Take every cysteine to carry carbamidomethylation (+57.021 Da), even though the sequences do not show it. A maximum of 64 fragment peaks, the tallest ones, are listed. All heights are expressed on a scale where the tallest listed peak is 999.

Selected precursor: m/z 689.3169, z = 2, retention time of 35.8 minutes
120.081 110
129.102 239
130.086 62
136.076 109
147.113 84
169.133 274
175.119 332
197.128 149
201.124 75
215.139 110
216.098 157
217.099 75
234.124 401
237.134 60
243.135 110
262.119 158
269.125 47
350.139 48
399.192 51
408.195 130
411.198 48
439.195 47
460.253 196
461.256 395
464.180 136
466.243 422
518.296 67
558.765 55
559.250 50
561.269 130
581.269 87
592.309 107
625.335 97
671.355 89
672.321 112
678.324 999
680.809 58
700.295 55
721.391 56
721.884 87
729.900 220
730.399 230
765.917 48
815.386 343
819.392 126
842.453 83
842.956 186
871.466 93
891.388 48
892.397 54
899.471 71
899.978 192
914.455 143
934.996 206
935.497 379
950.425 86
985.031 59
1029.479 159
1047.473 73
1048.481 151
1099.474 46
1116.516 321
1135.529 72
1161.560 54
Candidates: {"NFSDVHPDYGAR": "99%"}
PTMs: none
Formula: C60H84N18O20
Precursor mass error: +6.0 ppm
Bond coverage: 8 of 11
Protein: Catalase (CAT, A0A6J2C581)
Measured neutral mass: 1376.619 Da
Matched peaks:
* 175.119 = y1
* 466.243 = y4
* 581.269 = y5
* 678.324 = y6
* 815.386 = y7
* 408.195 = y7^2
* 914.455 = y8
* 1029.479 = y9
* 1116.516 = y10
* 558.765 = y10^2
* 262.119 = b2
* 464.180 = b4
* 399.192 = y7-H2O^2
* 1099.474 = y10-NH3
* 234.124 = a2
* 680.809 = p-NH3^2
* 237.134 = internal VH
* 350.139 = internal FSD
* 439.195 = internal SDVH
* 120.081 = imm F
* 136.076 = imm Y

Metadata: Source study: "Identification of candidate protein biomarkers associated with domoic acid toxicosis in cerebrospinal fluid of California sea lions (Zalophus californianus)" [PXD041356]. This one is from Zalophus californianus. Experimental condition: material: cerebrospinal fluid; setting: stranded animals in rehabilitation, collected post-mortem. Proteolysis: trypsin. Which instrument? Orbitrap Fusion Lumos.